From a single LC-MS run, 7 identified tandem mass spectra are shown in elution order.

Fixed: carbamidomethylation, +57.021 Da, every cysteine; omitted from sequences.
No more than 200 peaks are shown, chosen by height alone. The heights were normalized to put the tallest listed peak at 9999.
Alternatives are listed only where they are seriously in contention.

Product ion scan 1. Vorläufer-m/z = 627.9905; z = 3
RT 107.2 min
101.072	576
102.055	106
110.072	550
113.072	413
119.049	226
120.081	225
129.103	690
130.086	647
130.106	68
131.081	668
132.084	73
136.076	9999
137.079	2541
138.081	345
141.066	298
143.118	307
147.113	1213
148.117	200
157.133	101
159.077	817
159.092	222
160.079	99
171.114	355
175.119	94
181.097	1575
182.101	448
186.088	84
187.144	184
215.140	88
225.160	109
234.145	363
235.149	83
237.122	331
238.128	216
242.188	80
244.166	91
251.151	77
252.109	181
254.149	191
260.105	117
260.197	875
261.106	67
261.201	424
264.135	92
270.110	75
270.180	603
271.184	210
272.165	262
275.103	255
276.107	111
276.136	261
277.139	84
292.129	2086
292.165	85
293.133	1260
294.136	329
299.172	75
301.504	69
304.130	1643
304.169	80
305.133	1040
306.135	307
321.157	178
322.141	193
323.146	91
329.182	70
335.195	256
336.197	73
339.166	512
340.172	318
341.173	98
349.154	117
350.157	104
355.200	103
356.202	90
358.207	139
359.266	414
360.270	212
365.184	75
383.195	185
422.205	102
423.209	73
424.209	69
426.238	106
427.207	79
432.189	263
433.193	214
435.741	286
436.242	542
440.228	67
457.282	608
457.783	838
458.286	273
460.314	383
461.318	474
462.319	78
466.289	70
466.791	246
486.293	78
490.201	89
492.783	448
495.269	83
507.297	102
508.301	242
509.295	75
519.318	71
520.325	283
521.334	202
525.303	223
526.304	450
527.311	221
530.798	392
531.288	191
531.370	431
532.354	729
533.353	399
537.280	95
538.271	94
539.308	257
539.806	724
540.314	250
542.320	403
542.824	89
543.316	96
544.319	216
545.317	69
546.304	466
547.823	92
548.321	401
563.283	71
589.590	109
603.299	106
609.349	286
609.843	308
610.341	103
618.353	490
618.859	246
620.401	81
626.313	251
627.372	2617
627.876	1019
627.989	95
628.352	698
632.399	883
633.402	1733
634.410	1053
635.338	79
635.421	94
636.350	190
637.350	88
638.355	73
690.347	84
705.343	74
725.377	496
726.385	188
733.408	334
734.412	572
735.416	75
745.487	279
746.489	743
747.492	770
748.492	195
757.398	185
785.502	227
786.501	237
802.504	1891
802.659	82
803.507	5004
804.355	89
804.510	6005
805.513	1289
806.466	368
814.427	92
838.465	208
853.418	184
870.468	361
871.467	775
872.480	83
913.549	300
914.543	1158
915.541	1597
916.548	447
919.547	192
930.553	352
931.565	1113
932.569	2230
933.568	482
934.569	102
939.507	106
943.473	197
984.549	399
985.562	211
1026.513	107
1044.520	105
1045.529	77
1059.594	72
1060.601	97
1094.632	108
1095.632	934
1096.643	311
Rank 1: RLEFPNGETIVMHNPK (prob. 0.90)
Chemical formula: C83H132N24O24S
Interpreted peaks:
147.113	y1
244.166	y2
358.207	y3
495.269	y4
626.313	y5
725.377	y6
838.465	y7
939.507	y8
546.304	b4
757.398	b6
814.427	b7
943.473	b8
1044.520	b9
129.103	y1-H2O
130.086	y1-NH3
627.989	parent(3+)
102.055	imm. E
110.072	imm. H
120.081	imm. F
130.106	y1-H2O+i
148.117	y1+i
726.385	y6+i
1045.529	b9+i
Likely co-fragmented peptide: GLVLHVDAITSK (2+), giving b2 171.114, y2 234.145, b3 270.180, y3 335.195, b5 520.325, y7 733.408, y8 870.468

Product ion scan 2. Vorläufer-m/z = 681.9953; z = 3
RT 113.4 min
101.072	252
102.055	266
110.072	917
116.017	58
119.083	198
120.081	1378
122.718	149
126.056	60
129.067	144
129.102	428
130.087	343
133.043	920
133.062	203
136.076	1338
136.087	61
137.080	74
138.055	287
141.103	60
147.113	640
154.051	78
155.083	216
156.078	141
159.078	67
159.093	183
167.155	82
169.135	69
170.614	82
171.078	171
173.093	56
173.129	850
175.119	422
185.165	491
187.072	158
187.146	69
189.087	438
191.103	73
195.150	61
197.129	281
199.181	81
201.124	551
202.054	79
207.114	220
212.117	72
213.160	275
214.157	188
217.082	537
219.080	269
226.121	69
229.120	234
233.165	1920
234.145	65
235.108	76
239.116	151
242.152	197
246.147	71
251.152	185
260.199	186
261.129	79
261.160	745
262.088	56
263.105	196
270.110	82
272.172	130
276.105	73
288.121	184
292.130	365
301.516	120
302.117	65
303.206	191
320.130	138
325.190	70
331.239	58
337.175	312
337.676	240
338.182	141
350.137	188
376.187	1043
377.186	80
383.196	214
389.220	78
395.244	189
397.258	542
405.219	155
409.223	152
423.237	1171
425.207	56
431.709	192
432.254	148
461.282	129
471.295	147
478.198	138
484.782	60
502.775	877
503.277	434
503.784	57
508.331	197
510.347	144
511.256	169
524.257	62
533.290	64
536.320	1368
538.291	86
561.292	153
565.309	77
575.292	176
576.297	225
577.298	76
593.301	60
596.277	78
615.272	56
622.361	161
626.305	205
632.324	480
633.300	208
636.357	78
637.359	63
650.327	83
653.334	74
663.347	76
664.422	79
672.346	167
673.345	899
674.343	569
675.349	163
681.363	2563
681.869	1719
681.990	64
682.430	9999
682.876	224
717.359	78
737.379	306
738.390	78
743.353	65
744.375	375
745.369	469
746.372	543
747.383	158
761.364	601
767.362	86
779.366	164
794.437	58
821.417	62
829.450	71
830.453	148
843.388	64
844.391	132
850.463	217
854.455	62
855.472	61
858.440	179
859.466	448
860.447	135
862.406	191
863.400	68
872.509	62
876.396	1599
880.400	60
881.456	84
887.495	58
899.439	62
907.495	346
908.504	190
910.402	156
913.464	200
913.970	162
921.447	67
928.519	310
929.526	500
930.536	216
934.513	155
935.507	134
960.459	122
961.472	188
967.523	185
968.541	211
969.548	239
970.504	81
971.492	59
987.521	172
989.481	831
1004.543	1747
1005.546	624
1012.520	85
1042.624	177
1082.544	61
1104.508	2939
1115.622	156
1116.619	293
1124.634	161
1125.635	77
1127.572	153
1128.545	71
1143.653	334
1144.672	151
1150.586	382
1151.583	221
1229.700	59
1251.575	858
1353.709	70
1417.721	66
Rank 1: QITSYGETCPGLDQYAIK (prob. 0.99)
Chemical formula: C89H138N22O31S
Interpreted peaks:
147.113	y1
260.199	y2
331.239	y3
622.361	y5
737.379	y6
850.463	y7
907.495	y8
1004.543	y9
502.775	y9(2+)
242.152	b2
593.301	b5
650.327	b6
779.366	b7
880.400	b8
129.102	y1-H2O
130.087	y1-NH3
987.521	y9-NH3
325.190	b3-H2O
575.292	b5-H2O
633.300	b6-NH3
761.364	b7-H2O
862.406	b8-H2O
101.072	a1
214.157	a2
102.055	imm. E
133.043	imm. C(cam)
136.076	imm. Y
137.080	imm. Y+i
503.277	y9(2+)+i
738.390	y6+i
908.504	y8+i
1005.546	y9+i
Likely co-fragmented peptide: IFDIDEAEEGVK (2+), giving b2 261.160, y3 303.206, b3 376.187, y5 561.292, y6 632.324, y8 876.396, y9 989.481, y10 1104.508, y11 1251.575

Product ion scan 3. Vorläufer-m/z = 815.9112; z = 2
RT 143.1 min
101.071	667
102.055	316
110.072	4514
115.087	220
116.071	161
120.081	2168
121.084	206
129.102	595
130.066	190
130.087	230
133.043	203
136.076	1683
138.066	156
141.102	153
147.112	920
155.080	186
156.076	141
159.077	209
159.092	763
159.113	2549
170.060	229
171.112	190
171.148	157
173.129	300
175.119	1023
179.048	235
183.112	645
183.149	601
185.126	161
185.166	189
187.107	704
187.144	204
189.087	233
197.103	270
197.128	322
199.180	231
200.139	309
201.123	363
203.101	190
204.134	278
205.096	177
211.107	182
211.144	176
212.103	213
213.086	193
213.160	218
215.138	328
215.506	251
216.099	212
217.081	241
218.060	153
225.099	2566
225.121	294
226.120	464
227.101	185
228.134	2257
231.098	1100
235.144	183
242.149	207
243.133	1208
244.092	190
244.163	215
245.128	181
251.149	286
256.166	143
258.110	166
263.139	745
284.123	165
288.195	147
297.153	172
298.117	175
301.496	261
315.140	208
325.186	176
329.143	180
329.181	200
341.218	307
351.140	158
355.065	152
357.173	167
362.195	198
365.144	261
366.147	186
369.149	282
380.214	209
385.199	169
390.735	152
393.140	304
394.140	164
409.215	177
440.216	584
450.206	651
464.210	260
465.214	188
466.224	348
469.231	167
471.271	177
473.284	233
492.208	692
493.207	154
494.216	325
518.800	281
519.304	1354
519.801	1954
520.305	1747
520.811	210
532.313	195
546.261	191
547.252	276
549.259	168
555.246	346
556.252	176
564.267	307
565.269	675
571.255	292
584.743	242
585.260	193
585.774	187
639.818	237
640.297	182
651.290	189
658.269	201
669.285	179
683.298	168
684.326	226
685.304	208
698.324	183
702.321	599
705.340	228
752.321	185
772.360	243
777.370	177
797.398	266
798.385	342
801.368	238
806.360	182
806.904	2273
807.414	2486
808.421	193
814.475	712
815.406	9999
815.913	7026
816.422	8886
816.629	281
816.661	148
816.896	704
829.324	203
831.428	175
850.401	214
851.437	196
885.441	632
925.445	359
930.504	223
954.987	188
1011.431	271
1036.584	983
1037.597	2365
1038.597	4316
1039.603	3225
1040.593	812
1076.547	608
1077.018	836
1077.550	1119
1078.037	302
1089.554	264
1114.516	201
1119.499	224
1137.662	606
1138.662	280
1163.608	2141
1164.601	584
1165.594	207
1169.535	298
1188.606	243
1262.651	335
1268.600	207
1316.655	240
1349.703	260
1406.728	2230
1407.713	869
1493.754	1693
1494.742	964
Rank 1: HSGSVSFDEIVNIAR (prob. 0.99)
Chemical formula: C70H111N21O24
Interpreted peaks:
175.119	y1
473.284	y4
1163.608	y10
1349.703	y12
1406.728	y13
1493.754	y14
225.099	b2
369.149	b4
555.246	b6
702.321	b7
351.140	b4-H2O
450.206	b5-H2O
684.326	b13-H2O(2+)
197.103	a2
806.904	parent-H2O(2+)
815.913	parent(2+)
102.055	imm. E
110.072	imm. H
120.081	imm. F
121.084	imm. F+i
556.252	b6+i
816.422	parent(2+)+i
1164.601	y10+i

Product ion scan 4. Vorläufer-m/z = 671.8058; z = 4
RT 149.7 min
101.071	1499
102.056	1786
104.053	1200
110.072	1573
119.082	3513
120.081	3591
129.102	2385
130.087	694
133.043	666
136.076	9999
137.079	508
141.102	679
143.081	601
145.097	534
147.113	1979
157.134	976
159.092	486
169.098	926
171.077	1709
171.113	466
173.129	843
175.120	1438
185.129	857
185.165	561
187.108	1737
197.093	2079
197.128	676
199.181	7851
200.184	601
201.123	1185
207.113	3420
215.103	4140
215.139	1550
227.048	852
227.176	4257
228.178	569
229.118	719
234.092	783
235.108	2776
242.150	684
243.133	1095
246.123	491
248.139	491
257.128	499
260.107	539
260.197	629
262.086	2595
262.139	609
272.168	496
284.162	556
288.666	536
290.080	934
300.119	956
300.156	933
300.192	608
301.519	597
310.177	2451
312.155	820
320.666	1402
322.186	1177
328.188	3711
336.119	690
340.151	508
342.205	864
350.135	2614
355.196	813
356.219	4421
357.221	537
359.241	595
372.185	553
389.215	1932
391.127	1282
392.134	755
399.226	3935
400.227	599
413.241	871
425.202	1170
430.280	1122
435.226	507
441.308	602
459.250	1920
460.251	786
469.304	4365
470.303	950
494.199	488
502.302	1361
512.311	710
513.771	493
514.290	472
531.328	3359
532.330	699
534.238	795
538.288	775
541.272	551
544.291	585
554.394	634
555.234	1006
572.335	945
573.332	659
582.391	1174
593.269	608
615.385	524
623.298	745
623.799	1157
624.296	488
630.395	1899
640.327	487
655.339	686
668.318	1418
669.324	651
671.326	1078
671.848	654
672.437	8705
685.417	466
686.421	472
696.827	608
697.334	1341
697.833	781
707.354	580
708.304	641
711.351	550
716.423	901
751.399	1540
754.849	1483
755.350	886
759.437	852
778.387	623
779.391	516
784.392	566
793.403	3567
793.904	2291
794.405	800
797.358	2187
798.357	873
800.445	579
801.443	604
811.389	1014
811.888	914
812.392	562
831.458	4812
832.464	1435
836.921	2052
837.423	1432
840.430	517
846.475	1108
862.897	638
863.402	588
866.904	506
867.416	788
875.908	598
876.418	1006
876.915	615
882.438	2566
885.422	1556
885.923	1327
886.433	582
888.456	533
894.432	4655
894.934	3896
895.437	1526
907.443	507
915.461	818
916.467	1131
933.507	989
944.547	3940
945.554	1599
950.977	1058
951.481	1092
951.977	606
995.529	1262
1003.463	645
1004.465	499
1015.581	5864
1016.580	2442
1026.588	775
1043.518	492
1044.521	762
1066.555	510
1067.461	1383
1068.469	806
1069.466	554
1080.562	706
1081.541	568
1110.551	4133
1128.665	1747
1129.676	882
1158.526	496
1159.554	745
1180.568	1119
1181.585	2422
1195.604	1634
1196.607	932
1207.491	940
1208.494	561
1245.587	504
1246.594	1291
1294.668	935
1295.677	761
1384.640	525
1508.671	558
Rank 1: M[Oxidation]VHNGIEYGDMQLICEAYHLM[Oxidation]K (prob. 0.85)
Chemical formula: C115H178N30O36S4
Interpreted peaks:
147.113	y1
544.291	y4
707.354	y5
778.387	y6
907.443	y7
1067.461	y8
534.238	y8(2+)
1180.568	y9
711.351	y11(2+)
862.897	y14(2+)
555.234	b5
668.318	b6
797.358	b7
129.102	y1-H2O
130.087	y1-NH3
1003.463	y8-CH4SO
1068.469	b10-CH4SO
640.327	a6
101.071	imm. Q
102.056	imm. E
104.053	imm. M
110.072	imm. H
133.043	imm. C(cam)
136.076	imm. Y
137.079	imm. Y+i
669.324	b6+i
779.391	y6+i
798.357	b7+i
863.402	y14(2+)+i
1004.465	y8-CH4SO+i
1069.466	b10-CH4SO+i
Likely co-fragmented peptide: TCEIDFSDQDDLLHFR (3+), giving y1 175.120, b2 262.086, y2 322.186, b3 391.127, y3 459.250, y5 685.417, y6 800.445, y10 1245.587

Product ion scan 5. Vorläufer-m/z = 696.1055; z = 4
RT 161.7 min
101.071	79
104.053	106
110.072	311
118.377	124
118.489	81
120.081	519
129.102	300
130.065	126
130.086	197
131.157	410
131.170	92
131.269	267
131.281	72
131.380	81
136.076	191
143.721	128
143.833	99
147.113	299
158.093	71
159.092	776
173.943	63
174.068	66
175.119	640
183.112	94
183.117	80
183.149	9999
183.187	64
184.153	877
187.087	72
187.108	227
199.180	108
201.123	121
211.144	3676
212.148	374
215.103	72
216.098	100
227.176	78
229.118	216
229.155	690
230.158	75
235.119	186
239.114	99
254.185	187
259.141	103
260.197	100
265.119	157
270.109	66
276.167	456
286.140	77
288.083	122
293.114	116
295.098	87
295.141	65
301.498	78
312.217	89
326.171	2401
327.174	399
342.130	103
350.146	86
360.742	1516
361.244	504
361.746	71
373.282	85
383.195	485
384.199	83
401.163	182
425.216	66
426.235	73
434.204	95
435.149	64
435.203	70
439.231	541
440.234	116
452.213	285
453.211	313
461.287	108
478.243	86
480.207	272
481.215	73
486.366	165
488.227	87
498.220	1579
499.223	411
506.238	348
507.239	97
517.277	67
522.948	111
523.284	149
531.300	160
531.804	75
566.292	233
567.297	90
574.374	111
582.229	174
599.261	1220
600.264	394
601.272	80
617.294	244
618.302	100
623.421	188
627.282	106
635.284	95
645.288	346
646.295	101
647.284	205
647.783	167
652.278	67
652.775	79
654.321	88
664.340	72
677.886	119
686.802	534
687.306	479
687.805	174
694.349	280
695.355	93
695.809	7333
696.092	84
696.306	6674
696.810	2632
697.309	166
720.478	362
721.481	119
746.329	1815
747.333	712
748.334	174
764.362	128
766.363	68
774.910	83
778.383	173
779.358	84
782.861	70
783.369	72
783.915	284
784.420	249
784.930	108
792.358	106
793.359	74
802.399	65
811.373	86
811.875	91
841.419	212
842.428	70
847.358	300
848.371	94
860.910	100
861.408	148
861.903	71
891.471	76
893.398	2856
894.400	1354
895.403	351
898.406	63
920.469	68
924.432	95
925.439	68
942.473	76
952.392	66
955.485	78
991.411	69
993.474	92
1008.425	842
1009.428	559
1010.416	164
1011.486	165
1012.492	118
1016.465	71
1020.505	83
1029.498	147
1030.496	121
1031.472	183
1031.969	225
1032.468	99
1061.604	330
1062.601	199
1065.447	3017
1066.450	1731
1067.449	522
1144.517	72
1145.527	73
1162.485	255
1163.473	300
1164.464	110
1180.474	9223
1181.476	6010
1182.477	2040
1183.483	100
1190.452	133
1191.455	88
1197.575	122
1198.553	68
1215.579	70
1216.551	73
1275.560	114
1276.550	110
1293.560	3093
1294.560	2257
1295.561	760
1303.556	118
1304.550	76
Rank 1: DVTHIQFTSWPDHGVPEDPHLLLK (prob. 0.90)
Chemical formula: C128H189N33O37
Interpreted peaks:
147.113	y1
260.197	y2
373.282	y3
486.366	y4
623.421	y5
312.217	y5(2+)
720.478	y6
360.742	y6(2+)
1061.604	y9
531.300	y9(2+)
677.886	y12(2+)
783.915	y14(2+)
522.948	y14(3+)
920.469	y16(2+)
215.103	b2
453.211	b4
566.292	b5
694.349	b6
841.419	b7
942.473	b8
1029.498	b9
1215.579	b10
782.861	b13(2+)
811.373	b14(2+)
860.910	b15(2+)
1031.472	b18(2+)
129.102	y1-H2O
130.086	y1-NH3
774.910	y14-H2O(2+)
1011.486	b9-H2O
1197.575	b10-H2O
1198.553	b10-NH3
187.108	a2
425.216	a4
101.071	imm. Q
110.072	imm. H
120.081	imm. F
159.092	imm. W
361.244	y6(2+)+i
361.746	y6(2+)+2i
523.284	y14(3+)+i
531.804	y9(2+)+i
567.297	b5+i
695.355	b6+i
721.481	y6+i
783.369	b13(2+)+i
784.420	y14(2+)+i
811.875	b14(2+)+i
842.428	b7+i
861.408	b15(2+)+i
861.903	b15(2+)+2i
1012.492	b9-H2O+i
1030.496	b9+i
1031.969	b18(2+)+i
1032.468	b18(2+)+2i
1062.601	y9+i

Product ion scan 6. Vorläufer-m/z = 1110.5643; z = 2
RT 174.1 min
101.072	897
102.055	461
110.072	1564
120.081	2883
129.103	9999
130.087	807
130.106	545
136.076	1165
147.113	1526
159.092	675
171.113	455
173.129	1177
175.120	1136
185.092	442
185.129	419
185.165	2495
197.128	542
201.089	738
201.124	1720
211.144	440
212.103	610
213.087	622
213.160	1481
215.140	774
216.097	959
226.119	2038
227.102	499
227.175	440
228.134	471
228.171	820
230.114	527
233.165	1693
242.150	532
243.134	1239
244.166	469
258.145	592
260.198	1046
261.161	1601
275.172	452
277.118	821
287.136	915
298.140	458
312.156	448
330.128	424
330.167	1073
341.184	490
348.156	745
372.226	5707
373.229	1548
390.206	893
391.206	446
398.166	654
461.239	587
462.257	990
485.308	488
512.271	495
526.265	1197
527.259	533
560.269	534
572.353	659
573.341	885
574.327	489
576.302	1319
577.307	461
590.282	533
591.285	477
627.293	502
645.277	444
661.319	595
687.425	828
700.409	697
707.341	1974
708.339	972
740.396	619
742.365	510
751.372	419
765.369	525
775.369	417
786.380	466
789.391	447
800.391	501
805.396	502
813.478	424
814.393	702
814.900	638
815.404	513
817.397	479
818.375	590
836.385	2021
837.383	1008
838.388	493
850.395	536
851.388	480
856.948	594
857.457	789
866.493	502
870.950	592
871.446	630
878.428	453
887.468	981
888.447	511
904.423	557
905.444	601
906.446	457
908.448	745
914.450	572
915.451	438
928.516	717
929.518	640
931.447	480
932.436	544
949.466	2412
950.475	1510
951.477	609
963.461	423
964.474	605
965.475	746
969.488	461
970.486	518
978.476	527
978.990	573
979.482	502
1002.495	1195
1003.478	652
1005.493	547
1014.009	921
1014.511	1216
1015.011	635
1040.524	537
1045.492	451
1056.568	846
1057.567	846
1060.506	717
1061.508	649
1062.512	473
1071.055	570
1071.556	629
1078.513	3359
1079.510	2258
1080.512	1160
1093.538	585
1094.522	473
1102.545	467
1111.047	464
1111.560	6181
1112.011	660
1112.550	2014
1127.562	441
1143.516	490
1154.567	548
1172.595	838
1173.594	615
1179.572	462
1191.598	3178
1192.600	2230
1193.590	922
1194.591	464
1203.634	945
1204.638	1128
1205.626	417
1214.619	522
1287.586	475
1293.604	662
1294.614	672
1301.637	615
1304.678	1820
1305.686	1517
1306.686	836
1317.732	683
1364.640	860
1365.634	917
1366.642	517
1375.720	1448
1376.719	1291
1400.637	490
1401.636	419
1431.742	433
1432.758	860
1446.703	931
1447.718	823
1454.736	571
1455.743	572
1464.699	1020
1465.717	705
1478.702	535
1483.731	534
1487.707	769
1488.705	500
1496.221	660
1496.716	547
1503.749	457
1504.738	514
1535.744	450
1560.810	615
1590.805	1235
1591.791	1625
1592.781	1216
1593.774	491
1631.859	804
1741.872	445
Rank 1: LFEAEAQDLFQDIQSLPQK (prob. 0.99)
Chemical formula: C100H154N24O33
Interpreted peaks:
147.113	y1
275.172	y2
372.226	y3
485.308	y4
572.353	y5
700.409	y6
813.478	y7
928.516	y8
1056.568	y9
1203.634	y10
1431.742	y12
261.161	b2
390.206	b3
461.239	b4
590.282	b5
661.319	b6
789.391	b7
904.423	b8
129.103	y1-H2O
130.087	y1-NH3
258.145	y2-NH3
1741.872	y15-H2O
1045.492	y18-NH3(2+)
233.165	a2
101.072	imm. Q
102.055	imm. E
120.081	imm. F
130.106	y1-H2O+i
373.229	y3+i
391.206	b3+i
929.518	y8+i
1057.567	y9+i
1204.638	y10+i

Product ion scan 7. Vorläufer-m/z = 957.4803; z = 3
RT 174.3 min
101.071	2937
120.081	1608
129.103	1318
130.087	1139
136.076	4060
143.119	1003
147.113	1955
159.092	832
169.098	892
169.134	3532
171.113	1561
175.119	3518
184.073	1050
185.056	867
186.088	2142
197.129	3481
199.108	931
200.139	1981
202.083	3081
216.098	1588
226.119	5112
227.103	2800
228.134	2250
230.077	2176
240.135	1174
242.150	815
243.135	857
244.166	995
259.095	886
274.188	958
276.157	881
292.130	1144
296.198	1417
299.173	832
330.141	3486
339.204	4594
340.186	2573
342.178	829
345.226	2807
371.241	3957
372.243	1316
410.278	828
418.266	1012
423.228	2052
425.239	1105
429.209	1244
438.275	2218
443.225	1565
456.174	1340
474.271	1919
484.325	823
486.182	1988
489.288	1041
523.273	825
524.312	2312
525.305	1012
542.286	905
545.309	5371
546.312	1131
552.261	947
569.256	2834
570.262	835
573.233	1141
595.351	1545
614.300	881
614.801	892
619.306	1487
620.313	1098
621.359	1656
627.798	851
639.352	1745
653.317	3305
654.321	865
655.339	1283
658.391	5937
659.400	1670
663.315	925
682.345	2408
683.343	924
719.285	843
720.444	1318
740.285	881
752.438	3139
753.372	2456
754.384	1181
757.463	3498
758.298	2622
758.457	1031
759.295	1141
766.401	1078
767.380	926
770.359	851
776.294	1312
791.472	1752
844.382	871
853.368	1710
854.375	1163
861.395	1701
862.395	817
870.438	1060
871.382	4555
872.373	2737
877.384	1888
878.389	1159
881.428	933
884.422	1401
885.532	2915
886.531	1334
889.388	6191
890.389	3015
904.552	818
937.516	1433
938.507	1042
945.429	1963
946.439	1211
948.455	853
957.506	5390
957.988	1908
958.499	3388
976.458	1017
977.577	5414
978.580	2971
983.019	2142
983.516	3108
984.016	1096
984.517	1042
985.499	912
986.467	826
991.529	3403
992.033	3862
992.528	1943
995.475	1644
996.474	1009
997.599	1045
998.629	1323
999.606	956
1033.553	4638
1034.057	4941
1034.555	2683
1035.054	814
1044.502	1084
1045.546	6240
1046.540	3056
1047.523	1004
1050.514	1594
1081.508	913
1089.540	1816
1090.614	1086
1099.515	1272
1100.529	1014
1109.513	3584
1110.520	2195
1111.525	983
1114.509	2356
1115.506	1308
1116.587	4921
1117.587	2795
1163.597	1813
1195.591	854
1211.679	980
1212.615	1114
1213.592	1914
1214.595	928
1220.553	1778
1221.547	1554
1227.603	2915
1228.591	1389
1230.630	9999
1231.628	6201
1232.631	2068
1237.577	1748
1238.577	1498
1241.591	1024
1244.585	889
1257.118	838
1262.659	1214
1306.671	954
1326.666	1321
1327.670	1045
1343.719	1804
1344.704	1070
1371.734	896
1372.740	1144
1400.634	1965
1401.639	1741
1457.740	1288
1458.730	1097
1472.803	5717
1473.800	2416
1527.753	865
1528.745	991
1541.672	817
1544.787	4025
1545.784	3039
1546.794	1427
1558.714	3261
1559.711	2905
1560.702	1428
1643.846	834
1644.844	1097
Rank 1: EGTDTSQGIPQLVSNINACQVIAEAVR (prob. 0.99)
Chemical formula: C119H200N36O44S
Interpreted peaks:
175.119	y1
274.188	y2
345.226	y3
474.271	y4
545.309	y5
658.391	y6
757.463	y7
885.532	y8
1045.546	y9
523.273	y9(2+)
1116.587	y10
1230.630	y11
1343.719	y12
1457.740	y13
1544.787	y14
1643.846	y15
991.529	y18(2+)
719.285	b7
776.294	b8
889.388	b9
1114.509	b11
1227.603	b12
1326.666	b13
1527.753	b15
1212.615	y11-H2O
1213.592	y11-NH3
983.019	y18-NH3(2+)
486.182	b5-H2O
758.298	b8-H2O
871.382	b9-H2O
872.373	b9-NH3
861.395	a9
299.173	internal-QGI
339.204	internal-IPQ
342.178	internal-NIN
429.209	internal-SNIN
438.275	internal-PQLV
525.305	internal-PQLVS
639.352	internal-PQLVSN
101.071	imm. Q
546.312	y5+i
659.400	y6+i
759.295	b8-H2O+i
862.395	a9+i
886.531	y8+i
890.389	b9+i
983.516	y18-NH3(2+)+i
984.016	y18-NH3(2+)+2i
984.517	y18-NH3(2+)+3i
992.033	y18(2+)+i
992.528	y18(2+)+2i
1115.506	b11+i
1117.587	y10+i
1214.595	y11-NH3+i
1231.628	y11+i
1232.631	y11+2i
1327.670	b13+i
1458.730	y13+i
1528.745	b15+i
1545.784	y14+i
1546.794	y14+2i
1644.844	y15+i

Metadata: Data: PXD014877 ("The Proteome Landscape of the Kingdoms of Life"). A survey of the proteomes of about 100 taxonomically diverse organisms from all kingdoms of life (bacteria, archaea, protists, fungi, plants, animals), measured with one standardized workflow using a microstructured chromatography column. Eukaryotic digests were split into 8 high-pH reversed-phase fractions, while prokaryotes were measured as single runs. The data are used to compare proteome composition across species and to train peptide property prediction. Sample details: organism: Gallus gallus; fraction: high-pH fraction 7. Proteins were proteolysed with trypsin. The mass spectrometer used was Q Exactive, with HCD as the fragmentation method.